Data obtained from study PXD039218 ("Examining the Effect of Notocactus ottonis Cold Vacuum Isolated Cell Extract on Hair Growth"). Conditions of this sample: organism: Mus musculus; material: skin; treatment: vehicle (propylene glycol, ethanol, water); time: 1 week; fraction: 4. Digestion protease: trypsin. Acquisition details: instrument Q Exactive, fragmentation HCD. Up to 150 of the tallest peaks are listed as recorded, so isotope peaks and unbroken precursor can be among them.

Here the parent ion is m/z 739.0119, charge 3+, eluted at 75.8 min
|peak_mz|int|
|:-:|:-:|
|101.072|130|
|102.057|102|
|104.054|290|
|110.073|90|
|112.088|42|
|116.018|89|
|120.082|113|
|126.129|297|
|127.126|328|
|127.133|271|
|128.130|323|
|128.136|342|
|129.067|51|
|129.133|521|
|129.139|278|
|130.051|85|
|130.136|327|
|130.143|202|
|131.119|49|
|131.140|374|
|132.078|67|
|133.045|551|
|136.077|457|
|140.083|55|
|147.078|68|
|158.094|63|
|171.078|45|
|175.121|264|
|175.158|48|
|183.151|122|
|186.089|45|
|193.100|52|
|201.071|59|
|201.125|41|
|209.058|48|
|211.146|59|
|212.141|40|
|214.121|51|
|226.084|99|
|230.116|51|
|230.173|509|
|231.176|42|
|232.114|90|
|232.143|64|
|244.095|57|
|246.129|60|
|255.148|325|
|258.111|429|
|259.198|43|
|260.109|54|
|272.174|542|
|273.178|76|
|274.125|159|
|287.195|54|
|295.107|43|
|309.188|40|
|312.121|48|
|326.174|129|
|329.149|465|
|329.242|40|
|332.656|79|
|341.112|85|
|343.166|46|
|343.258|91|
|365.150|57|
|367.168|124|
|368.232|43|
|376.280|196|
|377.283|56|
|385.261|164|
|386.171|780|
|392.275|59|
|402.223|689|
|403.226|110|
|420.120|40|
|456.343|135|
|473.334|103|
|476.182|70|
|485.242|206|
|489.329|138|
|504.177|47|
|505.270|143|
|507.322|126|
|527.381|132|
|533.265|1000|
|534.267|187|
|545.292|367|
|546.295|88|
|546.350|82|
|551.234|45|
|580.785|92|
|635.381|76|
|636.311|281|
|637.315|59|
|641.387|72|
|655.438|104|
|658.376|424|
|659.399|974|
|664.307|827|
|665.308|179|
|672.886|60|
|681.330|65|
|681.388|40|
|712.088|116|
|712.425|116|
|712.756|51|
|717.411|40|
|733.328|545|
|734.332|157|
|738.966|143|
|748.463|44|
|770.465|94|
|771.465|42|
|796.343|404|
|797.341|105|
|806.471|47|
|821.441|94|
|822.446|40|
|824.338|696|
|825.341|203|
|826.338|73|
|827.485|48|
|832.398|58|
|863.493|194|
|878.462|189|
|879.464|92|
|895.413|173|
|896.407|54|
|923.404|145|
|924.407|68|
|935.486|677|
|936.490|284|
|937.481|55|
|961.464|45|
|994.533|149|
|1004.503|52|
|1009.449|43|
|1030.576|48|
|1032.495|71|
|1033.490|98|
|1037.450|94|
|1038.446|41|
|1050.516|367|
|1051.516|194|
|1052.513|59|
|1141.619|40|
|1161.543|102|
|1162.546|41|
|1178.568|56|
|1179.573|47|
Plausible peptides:
  (tmt)-GDMMC(cam)VNQN(deam)GGYLC(cam)IPR, near certain, 99%
Chemical formula: C88[13C]4H148N25[15N]O29S4; Backbone bonds with an ion: 16 of 16; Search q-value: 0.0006; Observed mass: 2214.014 Da; Order not fixed by the main ion series: none
Fragment assignments:
533.265  b3
664.307  b4
824.338  b5
402.223  b2
935.486  y8
133.045  immonium C(cam)
272.174  y2
129.133  reporter
230.173  cleaved tag
136.077  immonium Y
658.376  y5
796.343  a5
131.140  reporter
545.292  y4
1050.516  y9
128.136  reporter
127.126  reporter
130.136  reporter
255.148  y2-17
128.130  reporter
126.129  reporter
104.054  immonium M
936.490  y8 iso1
636.311  a4
129.139  reporter
127.133  reporter
175.121  y1
825.341  b5 iso1
130.143  reporter
1051.516  y9 iso1
878.462  y7
534.267  b3 iso1
665.308  b4 iso1
895.413  a6
385.261  y3
274.125  int. LC(cam)
923.404  b6
505.270  a3
101.072  immonium Q
183.151  int. IP-28
403.226  b2 iso1
797.341  a5 iso1
1161.543  y10-17
1033.490  y9-17
821.441  y6
1037.450  b7
879.464  y7 iso1
232.114  int. C(cam)V-28
546.295  y4 iso1
273.178  y2 iso1
826.338  b5 iso2
924.407  b6 iso1
158.094  y1-17
246.129  int. LC(cam)-28
637.315  a4 iso1
1052.513  y9 iso2
211.146  int. IP
244.095  int. QN(deam)
1178.568  y10
287.195  b1
260.109  int. C(cam)V
214.121  int. VN
1179.573  y10 iso1
368.232  y3-17
259.198  a1
231.176  cleaved tag iso1
112.088  immonium R-17
1162.546  y10-17 iso1
1038.446  b7 iso1
822.446  y6 iso1